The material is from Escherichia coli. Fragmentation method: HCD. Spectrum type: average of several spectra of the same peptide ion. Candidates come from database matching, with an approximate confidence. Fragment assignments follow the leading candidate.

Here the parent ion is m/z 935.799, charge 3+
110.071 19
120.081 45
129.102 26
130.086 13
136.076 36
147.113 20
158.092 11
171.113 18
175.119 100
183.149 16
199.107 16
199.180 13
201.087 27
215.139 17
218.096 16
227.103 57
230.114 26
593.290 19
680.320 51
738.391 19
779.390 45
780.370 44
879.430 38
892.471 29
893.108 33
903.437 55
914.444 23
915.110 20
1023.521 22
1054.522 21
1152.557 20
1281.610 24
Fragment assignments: 175.119 is y1 +R, 593.290 is y5, 680.320 is y6 +S, 779.390 is y7 +V, 892.471 is y8 +L, 1023.521 is y9 +M, 1152.557 is y10 +E, 1281.610 is y11 +E, 230.114 is b3 +TGA, 158.092 is y1-NH3, 1054.522 is b11-H2O
Shortlist:
#1 TGAVESNAQTLPEIIEEMLVSTTSER	90%
Modified residues: none; Chemical formula: C117H197N31O46S; Source protein: Sulfate adenylyltransferase subunit 2 (cysD, P21156); Taxon: Escherichia coli